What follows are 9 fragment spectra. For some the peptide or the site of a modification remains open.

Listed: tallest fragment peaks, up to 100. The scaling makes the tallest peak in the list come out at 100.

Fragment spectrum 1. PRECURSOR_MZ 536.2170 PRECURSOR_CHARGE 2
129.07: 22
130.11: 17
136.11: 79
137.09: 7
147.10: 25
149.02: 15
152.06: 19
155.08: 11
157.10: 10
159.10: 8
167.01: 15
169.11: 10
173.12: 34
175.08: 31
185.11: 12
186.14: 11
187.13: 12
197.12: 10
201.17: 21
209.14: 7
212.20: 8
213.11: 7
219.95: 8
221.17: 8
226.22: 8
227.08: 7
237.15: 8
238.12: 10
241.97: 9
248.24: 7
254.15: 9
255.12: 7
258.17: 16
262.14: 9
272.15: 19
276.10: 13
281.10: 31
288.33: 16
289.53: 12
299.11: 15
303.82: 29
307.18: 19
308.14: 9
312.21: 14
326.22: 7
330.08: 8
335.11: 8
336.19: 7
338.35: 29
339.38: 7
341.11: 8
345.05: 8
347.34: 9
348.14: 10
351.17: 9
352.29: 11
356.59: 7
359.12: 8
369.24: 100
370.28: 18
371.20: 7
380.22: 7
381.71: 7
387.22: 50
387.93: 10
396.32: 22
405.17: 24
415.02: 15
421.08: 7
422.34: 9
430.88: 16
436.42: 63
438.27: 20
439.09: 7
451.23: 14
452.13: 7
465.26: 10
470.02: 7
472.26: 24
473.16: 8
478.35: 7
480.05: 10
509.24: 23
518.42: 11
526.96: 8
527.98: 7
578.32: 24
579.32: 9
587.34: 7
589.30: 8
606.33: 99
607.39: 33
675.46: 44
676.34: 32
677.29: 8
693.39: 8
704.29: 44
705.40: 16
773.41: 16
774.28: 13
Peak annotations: y1 175.08 | y2 272.15 | y3 369.24 | y7²⁺ 436.42 | b2 201.17 | b4 465.26 | y1-H2O 157.10 | y2-H2O 254.15 | y5-H3PO4 509.24 | y5-H2O 589.30 | y7-H3PO4 773.41 | y7-H3PO4²⁺ 387.22 | a2 173.12 | y4-H3PO4 or b5-H3PO4 438.27 | y3 M+1 370.28
Candidates, best first:
1. LSPS[+79.9663]AS[+79.9663]PPR: 95%
Monoisotopic mass: 1070.4199 Da

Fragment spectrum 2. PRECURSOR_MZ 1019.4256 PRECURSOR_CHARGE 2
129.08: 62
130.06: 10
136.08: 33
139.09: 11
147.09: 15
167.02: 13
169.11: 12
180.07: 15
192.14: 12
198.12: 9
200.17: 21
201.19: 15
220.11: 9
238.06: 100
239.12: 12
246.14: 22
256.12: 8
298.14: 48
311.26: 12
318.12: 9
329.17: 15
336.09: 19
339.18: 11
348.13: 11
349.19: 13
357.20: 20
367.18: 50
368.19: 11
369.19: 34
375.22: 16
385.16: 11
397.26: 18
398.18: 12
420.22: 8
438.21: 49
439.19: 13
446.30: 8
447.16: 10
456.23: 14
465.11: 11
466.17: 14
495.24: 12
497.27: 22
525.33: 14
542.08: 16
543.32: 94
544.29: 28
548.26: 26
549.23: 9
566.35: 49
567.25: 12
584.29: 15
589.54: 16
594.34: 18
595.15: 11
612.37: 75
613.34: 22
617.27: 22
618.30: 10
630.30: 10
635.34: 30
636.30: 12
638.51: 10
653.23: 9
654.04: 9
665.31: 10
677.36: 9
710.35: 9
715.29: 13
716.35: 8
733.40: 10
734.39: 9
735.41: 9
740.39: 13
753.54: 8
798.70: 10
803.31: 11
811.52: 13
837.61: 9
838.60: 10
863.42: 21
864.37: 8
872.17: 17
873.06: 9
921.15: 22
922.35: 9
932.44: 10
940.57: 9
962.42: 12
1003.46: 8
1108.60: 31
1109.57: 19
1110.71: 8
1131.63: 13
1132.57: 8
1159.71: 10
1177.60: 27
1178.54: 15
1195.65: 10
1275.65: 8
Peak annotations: y1 147.09 | y2 246.14 | y3 375.22 | y4 446.30 | y5 543.32 | y6 710.35 | y7 838.60 | b3 336.09 | b4 465.11 | y1-H2O 129.08 | y3-H2O 357.20 | y5-H2O 525.33 | y6-H3PO4 612.37 | y7-H3PO4 740.39 | y8-H3PO4 811.52 | y9-H3PO4 940.57 | y11-H3PO4 1108.60 | y12-H3PO4 1275.65 | b2-H3PO4 167.02 | b3-H3PO4 238.06 | b3-H2O 318.12 | b4-H3PO4 367.18 | b4-H2O 447.16 | b5-H3PO4 438.21 | b6-H3PO4 566.35 | b7-H3PO4 733.40 | a7 803.31 | b4-H3PO4 M+1 368.19 | b5-H3PO4 M+1 439.19 | y5 M+1 544.29 | b6-H3PO4 M+1 567.25 | y6-H3PO4 M+1 613.34
Candidates, best first:
1. S[+79.9663]PAEAKS[+79.9663]PAEAKS[+79.9663]PAEVK isolated at M+1: 99%
Monoisotopic mass: 2035.8306 Da

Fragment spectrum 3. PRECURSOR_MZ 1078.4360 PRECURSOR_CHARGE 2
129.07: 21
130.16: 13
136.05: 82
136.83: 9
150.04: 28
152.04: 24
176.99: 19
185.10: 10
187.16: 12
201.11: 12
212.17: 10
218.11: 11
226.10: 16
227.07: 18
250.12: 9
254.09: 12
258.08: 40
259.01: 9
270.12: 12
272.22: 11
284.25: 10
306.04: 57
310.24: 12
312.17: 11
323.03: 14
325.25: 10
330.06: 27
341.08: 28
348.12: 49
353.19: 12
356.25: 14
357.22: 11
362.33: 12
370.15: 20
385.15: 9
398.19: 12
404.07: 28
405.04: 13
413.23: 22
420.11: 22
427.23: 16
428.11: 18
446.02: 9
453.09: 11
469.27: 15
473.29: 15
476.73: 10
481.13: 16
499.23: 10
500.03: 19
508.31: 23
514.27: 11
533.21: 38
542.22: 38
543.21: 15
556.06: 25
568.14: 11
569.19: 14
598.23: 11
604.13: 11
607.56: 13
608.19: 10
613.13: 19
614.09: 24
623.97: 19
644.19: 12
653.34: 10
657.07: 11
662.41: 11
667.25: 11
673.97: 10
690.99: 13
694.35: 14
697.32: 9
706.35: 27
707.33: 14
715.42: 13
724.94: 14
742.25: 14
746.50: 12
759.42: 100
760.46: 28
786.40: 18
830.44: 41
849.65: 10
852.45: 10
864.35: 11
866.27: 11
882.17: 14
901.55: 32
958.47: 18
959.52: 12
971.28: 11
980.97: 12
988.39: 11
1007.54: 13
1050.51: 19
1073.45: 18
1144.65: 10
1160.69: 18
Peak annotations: y2 218.11 | y5 533.21 | y6 662.41 | y7 759.42 | y8 830.44 | y9 901.55 | y10 958.47 | y11 1073.45 | y12 1144.65 | b2 129.07 | b3 258.08 | y2-NH3 201.11 | b5-H2O 398.19 | b6-H2O 469.27 | b7-H2O 598.23 | b9-H2O 866.27 | b9-H3PO4 or y17-H3PO4²⁺ 786.40 | y7 M+1 760.46 | y10 M+1 959.52
Candidates, best first:
1. AGEASAES[+79.9663]TGAADGAAPEEGEAK: 40%
2. AGEAS[+79.9663]AESTGAADGAAPEEGEAK: 35%
3. AGEASAEST[+79.9663]GAADGAAPEEGEAK: 20%
The peaks do not settle the modification site.

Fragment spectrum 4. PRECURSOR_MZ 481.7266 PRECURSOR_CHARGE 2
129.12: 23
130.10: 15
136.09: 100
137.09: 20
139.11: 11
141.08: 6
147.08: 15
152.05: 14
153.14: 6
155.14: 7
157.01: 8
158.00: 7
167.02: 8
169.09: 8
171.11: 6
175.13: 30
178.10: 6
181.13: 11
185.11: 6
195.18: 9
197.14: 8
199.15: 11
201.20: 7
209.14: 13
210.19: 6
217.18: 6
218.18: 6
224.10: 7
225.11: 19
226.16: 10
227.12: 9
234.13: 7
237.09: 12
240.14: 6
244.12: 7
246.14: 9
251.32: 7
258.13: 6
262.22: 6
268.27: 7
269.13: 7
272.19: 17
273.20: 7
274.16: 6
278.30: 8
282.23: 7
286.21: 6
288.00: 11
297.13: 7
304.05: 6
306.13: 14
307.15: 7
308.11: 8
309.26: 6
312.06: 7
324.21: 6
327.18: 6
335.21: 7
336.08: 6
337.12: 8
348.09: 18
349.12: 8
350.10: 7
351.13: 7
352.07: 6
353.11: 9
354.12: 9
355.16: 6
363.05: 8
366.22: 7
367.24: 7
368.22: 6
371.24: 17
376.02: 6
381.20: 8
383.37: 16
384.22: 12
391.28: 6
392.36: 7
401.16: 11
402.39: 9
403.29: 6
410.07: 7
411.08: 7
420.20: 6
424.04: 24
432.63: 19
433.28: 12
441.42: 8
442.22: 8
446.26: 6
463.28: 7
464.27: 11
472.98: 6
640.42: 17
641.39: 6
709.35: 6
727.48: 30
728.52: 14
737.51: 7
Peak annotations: no ion series assigned
Candidates, best first: not identified

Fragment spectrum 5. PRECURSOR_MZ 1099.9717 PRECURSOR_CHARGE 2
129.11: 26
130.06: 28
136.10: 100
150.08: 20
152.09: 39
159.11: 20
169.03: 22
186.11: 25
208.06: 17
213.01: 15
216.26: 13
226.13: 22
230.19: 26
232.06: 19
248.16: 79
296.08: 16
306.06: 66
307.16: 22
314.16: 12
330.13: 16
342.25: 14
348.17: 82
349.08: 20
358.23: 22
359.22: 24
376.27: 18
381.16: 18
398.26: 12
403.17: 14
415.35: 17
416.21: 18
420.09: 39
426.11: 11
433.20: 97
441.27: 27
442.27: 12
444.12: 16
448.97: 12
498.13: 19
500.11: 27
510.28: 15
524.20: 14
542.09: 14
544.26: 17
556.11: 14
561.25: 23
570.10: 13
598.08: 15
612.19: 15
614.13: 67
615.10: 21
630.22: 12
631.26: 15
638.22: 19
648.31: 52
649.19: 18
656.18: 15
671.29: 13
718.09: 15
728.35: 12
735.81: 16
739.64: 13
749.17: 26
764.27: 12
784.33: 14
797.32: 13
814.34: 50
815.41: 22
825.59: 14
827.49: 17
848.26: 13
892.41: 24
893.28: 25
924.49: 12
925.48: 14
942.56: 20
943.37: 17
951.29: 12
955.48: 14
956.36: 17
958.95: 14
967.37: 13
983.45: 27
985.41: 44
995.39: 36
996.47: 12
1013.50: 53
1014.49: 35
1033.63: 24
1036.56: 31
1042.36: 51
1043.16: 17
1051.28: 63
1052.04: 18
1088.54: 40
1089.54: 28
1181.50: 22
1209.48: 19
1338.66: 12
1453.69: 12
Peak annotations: y2 248.16 | y3 376.27 | y4 433.20 | y5 561.25 | y6 648.31 | y8 892.41 | y10 1088.54 | b6 797.32 | b8 983.45 | y1-H2O 129.11 | y1-NH3 130.06 | y3-H2O 358.23 | y3-NH3 359.22 | y4-NH3 416.21 | y5-NH3 544.26 | y6-NH3 631.26 | b7-H3PO4 814.34 | b10-H3PO4 1013.50 | b12-H3PO4 1209.48 | b13-H3PO4 1338.66 | b14-H3PO4 1453.69 | a2 or y2-H2O 230.19 | precursor-H3PO4²⁺ 1051.28 | y6 M+1 649.19 | b7-H3PO4 M+1 815.41 | b10-H3PO4 M+1 1014.49 | y10 M+1 1089.54
Candidates, best first:
1. WASS[+79.9663]REDAGAPVEDSQGQTK: 55%
2. WAS[+79.9663]SREDAGAPVEDSQGQTK: 45%
The peaks do not settle the modification site.

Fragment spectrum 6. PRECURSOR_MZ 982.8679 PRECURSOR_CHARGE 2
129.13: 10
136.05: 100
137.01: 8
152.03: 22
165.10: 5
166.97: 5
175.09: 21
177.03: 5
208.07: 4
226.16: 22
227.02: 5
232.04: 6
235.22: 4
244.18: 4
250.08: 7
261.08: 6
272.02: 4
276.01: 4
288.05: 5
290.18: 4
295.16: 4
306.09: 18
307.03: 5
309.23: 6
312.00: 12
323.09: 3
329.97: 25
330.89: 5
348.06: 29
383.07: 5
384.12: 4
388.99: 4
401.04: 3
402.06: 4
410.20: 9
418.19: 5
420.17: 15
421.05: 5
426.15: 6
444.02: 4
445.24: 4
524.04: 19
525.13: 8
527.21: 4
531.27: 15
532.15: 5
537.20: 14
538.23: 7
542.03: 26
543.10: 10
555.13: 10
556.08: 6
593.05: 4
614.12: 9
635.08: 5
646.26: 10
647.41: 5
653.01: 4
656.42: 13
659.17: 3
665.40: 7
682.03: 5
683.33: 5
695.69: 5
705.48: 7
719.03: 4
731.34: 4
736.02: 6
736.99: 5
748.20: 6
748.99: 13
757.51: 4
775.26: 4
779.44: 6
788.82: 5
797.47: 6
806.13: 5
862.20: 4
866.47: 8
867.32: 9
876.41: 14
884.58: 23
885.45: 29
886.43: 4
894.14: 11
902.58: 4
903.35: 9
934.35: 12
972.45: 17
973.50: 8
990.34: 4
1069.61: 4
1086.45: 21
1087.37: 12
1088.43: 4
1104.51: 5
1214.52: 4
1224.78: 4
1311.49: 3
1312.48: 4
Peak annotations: y1 175.09 | y2 290.18 | y3 418.19 | y4 531.27 | y5 646.26 | y6 775.26 | y7 903.35 | y10 1312.48 | b4 388.99 | b6 653.01 | y2-H2O 272.02 | y7-H2O 885.45 | y8-H3PO4 972.45 | y9-H3PO4 1086.45 | y10-H3PO4 1214.52 | y11-H3PO4 1311.49 | y11-H3PO4²⁺ 656.42 | b6-H3PO4 555.13 | b6-H2O 635.08 | b7-H3PO4 683.33 | a8 867.32 | precursor-H3PO4²⁺ 934.35 | y4 M+1 532.15 | y5 M+1 647.41 | y8-H3PO4 M+1 973.50 | y9-H3PO4 M+1 1087.37
Candidates, best first:
1. GTDDS[+79.9663]PKNS[+79.9663]QEDLQDR: 75%
2. GT[+79.9663]DDSPKNS[+79.9663]QEDLQDR: 15%
The peaks do not settle the modification site.

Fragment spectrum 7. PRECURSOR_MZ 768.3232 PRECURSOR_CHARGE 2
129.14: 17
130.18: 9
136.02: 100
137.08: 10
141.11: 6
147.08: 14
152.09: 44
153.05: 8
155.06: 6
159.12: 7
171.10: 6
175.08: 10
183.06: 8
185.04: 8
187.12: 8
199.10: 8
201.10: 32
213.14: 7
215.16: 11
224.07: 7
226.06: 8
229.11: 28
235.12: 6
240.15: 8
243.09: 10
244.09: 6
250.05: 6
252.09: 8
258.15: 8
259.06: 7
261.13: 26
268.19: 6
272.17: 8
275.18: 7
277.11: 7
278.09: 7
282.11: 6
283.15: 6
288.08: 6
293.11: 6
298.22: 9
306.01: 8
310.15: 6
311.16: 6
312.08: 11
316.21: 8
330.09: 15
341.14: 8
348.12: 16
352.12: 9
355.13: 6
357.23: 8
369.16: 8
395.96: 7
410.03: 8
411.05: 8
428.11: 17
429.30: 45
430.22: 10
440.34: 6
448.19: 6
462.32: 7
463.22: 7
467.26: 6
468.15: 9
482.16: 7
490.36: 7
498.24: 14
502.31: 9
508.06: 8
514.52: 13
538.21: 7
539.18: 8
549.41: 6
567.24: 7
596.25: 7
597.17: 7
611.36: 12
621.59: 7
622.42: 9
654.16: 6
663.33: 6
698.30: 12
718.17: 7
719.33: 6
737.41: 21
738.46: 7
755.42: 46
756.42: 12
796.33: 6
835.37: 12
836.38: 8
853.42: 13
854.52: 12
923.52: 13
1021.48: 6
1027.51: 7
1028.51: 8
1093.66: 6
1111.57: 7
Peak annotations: y1 147.08 | y3 275.18 | y5 429.30 | y6 596.25 | y8 796.33 | y9 853.42 | b2 229.11 | b3 316.21 | y1-H2O 129.14 | y3-NH3 258.15 | y6-H3PO4 498.24 | y7-H3PO4 611.36 | y8-H3PO4 698.30 | y9-H3PO4 755.42 | y9-H2O 835.37 | y11-H2O 1021.48 | b3-H2O 298.22 | a2 201.10 | a3 288.08 | y5 M+1 430.22 | y9-H3PO4 M+1 756.42
Candidates, best first:
1. VEST[+79.9663]SVGSIS[+79.9663]PGGAK: 40%
2. VESTS[+79.9663]VGSIS[+79.9663]PGGAK: 40%
3. VES[+79.9663]TSVGSIS[+79.9663]PGGAK: 20%
The peaks do not settle the modification site.

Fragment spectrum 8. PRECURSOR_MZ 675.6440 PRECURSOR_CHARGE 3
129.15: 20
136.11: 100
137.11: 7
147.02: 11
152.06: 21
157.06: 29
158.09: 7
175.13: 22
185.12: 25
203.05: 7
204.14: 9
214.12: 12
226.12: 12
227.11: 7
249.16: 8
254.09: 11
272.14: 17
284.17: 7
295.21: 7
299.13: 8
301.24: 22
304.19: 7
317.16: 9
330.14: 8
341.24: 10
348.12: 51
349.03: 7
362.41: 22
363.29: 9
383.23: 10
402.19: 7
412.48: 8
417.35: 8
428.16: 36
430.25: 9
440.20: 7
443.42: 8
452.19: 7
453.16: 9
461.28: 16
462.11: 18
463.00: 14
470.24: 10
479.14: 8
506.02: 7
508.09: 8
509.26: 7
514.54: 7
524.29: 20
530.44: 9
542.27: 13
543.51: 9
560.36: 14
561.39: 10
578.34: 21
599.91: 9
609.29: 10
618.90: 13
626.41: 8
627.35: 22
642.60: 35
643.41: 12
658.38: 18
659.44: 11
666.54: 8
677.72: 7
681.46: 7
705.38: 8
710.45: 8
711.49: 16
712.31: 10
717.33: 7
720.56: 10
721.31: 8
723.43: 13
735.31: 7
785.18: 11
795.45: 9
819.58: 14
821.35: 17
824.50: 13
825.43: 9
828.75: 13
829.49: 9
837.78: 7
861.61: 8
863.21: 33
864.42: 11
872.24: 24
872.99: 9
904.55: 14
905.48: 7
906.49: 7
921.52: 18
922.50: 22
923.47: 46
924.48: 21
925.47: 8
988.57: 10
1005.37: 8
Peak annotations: y1 175.13 | y3 428.16 | y5 626.41 | y6 723.43 | y6²⁺ 362.41 | y7 824.50 | y8 921.52 | b2 185.12 | y6-H2O 705.38 | y13-H3PO4²⁺ 720.56 | b5-H2O 470.24 | b3-H2O or y2-H2O 254.09 | y2 or b3 272.14 | y7 M+1 825.43
Candidates, best first:
1. SPSSESS[+79.9663]PQHPTPPTRPR: 75%
2. SPSSES[+79.9663]SPQHPTPPTRPR: 10%
3. SPS[+79.9663]SESSPQHPTPPTRPR: 5%
The peaks do not settle the modification site.

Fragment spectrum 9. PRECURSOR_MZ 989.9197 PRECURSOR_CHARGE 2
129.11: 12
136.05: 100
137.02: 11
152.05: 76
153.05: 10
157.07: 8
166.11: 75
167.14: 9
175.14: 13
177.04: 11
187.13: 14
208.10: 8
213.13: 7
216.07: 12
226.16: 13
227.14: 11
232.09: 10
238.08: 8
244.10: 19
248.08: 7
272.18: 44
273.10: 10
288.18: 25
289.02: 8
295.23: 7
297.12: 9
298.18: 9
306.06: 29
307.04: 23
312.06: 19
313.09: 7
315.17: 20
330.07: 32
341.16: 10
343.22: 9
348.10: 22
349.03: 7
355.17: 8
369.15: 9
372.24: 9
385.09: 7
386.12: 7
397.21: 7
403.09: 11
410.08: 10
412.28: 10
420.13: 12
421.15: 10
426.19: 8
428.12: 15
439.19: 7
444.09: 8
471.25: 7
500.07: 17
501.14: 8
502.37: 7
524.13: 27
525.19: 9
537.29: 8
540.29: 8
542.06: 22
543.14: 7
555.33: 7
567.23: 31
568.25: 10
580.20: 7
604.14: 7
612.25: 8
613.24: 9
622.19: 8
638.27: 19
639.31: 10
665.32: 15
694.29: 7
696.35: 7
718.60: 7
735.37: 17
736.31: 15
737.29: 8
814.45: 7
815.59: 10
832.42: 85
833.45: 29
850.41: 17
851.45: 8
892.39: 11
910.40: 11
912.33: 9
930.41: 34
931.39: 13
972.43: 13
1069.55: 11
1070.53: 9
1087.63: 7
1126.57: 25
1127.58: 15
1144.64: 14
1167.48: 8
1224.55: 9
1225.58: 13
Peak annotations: y1 175.14 | y2 272.18 | y3 439.19 | y4 568.25 | y5 665.32 | y6 736.31 | y8 930.41 | b2 187.13 | b3 244.10 | b4 343.22 | b6 638.27 | b7 737.29 | y1-H2O 157.07 | y3-H3PO4 341.16 | y5-H3PO4 567.23 | y7-H3PO4 735.37 | y8-H3PO4 832.42 | y11-H3PO4 1087.63 | y11-H2O 1167.48 | y12-H3PO4 1144.64 | y12-H2O 1224.55 | b3-H2O 226.16 | b5-H3PO4 412.28 | b6-H3PO4 540.29 | b8-H3PO4 696.35 | b10-H3PO4 850.41 | a3 216.07 | a4 315.17 | b13-H2O or y12-NH3 1225.58 | b10-H3PO4 M+1 851.45
Candidates, best first:
1. GEGVS[+79.9663]QVGPGTPPAPES[+79.9663]PR: 80%
2. GEGVSQVGPGT[+79.9663]PPAPES[+79.9663]PR: 20%
The peaks do not settle the modification site.

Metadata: The sample was taken from Mus musculus. Instrument for these spectra: Orbitrap Fusion Lumos. Fragment tolerance: 0.5 m/z.